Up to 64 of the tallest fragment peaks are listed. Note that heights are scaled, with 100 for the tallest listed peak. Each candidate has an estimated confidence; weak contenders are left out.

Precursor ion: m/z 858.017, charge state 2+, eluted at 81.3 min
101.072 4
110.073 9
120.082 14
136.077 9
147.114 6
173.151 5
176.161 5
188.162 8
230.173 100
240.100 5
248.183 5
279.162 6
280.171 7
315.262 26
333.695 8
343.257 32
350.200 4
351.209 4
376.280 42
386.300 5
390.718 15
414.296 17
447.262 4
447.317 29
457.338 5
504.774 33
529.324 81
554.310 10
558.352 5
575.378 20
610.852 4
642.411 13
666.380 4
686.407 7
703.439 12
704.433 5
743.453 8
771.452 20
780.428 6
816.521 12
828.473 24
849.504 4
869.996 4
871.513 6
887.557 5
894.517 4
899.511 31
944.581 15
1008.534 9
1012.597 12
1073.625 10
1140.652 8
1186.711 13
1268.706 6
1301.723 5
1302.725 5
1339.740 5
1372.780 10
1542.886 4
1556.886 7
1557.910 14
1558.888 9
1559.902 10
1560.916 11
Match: (tmt)-LADLEGALQQAK(tmt)
Confidence: almost certain
Other candidates: none
Modified residues: a TMT 6/10/11-plex tag on the N-terminus and a TMT 6/10/11-plex tag on K12
Molecular formula: C70[13C]8H133N17[15N]2O23
Monoisotopic mass: 1714.0031 Da
Intensity explained: 68%
Neutral mass: 1714.019 Da
Fragment assignments: y1 at 376.280; y2 at 447.317; y3 at 575.378; y4 at 703.439; y5 at 816.521; y6 at 887.557; y7 at 944.581; y8 at 1073.625; y9 at 1186.711; y11 at 1372.780; b1 at 343.257; b2 at 414.296; b3 at 529.324; b4 at 642.411; b5 at 771.452; b6 at 828.473; b7 at 899.511; b8 at 1012.597; b9 at 1140.652; b10 at 1268.706; y3-17 at 558.352; y4-17 at 686.407; a1 at 315.262; a2 at 386.300; a5 at 743.453; a7 at 871.513; precursor-17(2+) at 849.504; immonium Q at 101.072; whole tag at 230.173

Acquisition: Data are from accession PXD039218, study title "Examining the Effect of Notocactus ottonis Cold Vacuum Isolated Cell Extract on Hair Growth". Skin proteins extracted, FASP trypsin digestion, TMT 10-plex labelling, basic pH reversed-phase stage-tip fractionation into 12 fractions, LC-MS/MS on Q Exactive. The sample: organism: Mus musculus; material: skin; treatment: vehicle (propylene glycol, ethanol, water); time: 1 week; fraction: 4. Cleavage enzyme: trypsin. Peptides were fragmented with HCD and the spectra were recorded on Q Exactive.